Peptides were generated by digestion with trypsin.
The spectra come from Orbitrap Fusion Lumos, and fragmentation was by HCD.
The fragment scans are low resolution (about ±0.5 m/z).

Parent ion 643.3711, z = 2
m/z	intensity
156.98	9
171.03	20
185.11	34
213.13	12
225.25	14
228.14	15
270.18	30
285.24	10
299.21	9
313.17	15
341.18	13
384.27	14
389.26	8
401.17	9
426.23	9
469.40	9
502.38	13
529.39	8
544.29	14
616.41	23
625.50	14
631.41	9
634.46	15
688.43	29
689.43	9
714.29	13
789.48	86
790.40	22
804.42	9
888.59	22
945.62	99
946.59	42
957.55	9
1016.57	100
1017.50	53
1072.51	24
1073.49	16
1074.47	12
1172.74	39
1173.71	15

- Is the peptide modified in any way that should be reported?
  No.

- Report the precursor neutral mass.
  With 1.00728 as the proton mass, (m/z − 1.00728) × 2 = 1284.728 Da.

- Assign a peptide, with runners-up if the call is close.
  IGVAGVTGELLEK
Estimated probability: 99%

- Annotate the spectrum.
  b2 at 171.03 | b3 at 270.18 | a4 at 313.17 | b4 at 341.18 | y3 at 389.26 | a6 at 469.40 | y4 at 502.38 | y5 at 631.41 | precursor-H2O²⁺ at 634.46 | y6 at 688.43 | y6 13C at 689.43 | y7 at 789.48 | y7 13C at 790.40 | y8 at 888.59 | y9 at 945.62 | y9 13C at 946.59 | y10 at 1016.57 | y10 13C at 1017.50 | y12 at 1172.74 | y12 13C at 1173.71

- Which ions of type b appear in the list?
  b2, b3 and b4.

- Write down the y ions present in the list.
  y3, y4, y5, y6, y7, y8, y9, y10 and y12.

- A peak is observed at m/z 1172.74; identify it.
  m/z 1172.74, ion y12, the last 12 residues (GVAGVTGELLEK), charge 1+.